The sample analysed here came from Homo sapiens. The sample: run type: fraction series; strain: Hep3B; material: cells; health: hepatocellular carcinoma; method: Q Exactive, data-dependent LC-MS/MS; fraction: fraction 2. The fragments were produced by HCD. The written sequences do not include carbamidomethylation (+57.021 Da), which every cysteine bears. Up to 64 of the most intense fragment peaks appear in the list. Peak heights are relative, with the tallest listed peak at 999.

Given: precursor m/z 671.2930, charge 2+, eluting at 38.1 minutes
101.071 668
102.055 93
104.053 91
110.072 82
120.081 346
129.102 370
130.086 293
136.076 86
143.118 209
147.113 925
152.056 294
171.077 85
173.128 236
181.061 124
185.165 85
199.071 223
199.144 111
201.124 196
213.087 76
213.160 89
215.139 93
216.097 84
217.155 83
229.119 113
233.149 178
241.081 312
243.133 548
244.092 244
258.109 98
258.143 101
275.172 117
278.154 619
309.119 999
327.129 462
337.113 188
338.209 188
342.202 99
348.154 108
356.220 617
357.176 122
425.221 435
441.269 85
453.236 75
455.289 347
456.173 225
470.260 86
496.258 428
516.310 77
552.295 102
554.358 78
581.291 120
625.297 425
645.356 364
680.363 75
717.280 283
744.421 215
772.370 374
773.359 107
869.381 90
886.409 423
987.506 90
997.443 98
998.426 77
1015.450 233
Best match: [Gln->pyro-Glu]-QSQENFEAFMK - 99%
Molecular formula: C59H84N14O20S
Calculated monoisotopic mass: 1340.5707 Da
Bonds covered: 9 of 10
From protein: Fatty acid-binding protein, liver (FABP1, P07148)
Protein's organism: Homo sapiens
Residues the ladder does not order: Q1-S2
Explained peaks: 101.071 -> imm. Q | 102.055 -> imm. E | 104.053 -> imm. M | 120.081 -> imm. F | 129.102 -> y1-H2O | 130.086 -> y1-NH3 | 147.113 -> y1 | 171.077 -> a2 | 181.061 -> b2-H2O | 199.071 -> b2 | 216.097 -> internal SQ | 244.092 -> internal EN | 258.109 -> internal QE | 278.154 -> y2 | 309.119 -> b3-H2O | 327.129 -> b3 | 348.154 -> internal FEA | 425.221 -> y3 | 456.173 -> b4 | 496.258 -> y4 | 625.297 -> y5 | 717.280 -> b6 | 772.370 -> y6 | 869.381 -> y7-NH3 | 886.409 -> y7 | 997.443 -> y8-H2O | 998.426 -> y8-NH3 | 1015.450 -> y8